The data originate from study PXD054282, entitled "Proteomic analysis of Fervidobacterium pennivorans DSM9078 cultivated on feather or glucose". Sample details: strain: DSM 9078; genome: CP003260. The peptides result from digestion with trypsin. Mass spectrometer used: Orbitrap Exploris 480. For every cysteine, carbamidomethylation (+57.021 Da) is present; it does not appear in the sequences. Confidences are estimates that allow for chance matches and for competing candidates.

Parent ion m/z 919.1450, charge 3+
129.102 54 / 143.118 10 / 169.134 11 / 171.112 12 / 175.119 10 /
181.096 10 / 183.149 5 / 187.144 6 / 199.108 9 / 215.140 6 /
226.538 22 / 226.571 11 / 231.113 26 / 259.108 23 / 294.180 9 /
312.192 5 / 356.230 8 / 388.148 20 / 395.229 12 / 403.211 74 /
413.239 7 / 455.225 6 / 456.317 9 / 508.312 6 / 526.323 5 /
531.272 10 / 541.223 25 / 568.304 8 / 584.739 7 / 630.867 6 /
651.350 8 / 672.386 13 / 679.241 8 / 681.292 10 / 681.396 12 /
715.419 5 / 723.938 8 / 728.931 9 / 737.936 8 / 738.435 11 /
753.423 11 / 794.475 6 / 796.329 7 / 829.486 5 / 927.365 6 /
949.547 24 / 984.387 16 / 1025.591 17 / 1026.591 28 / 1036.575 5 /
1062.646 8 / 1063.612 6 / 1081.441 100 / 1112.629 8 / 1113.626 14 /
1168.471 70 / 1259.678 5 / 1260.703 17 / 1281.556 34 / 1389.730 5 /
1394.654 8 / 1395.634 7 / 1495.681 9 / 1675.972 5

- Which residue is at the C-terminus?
  Arginine (R)

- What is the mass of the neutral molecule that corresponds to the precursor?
  Evaluating 3 × (m/z − 1.00728) gives 2754.413 Da.

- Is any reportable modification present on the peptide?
  None.

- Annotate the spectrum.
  {"y1 +R": 175.119, "y3 +PM": 403.211, "y5 +YD": 681.292, "y6 +D": 796.329, "y7 +M": 927.365, "y8 +G": 984.387, "y9 +P": 1081.441, "y9++": 541.223, "y10 +S": 1168.471, "y10++": 584.739, "y11 +L": 1281.556, "y12 +L": 1394.654, "y13 +T": 1495.681, "b2 +GL": 171.112, "b4 +KG": 356.230, "b6 +PD": 568.304, "b8 +GK": 753.423, "b10 +PV": 949.547, "b13++ +PTL": 630.867, "b14++ +T": 681.396, "b15++ +L": 737.936, "b16++ +L": 794.475, "b14-H2O++": 672.386, "b15-H2O++": 728.931, "b17-NH3++": 829.486, "a2": 143.118, "int. PT-H2O": 181.096, "int. TL-CO": 187.144, "int. PT": 199.108, "int. TL": 215.140, "int. PVP": 294.180, "int. PTL": 312.192, "int. PVPT": 395.229, "int. PTLT": 413.239, "int. PVPTL": 508.312, "int. PTLTL": 526.323, "int. PGMDYD": 679.241, "b15++ 13C": 738.435}

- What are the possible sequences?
  GLKGPDGKPVPTLTLLSPGMDYDPMR
Posterior probability: 0.99

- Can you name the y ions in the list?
  y1, y3, y5, y6, y7, y8, y9, y10, y11, y12 and y13.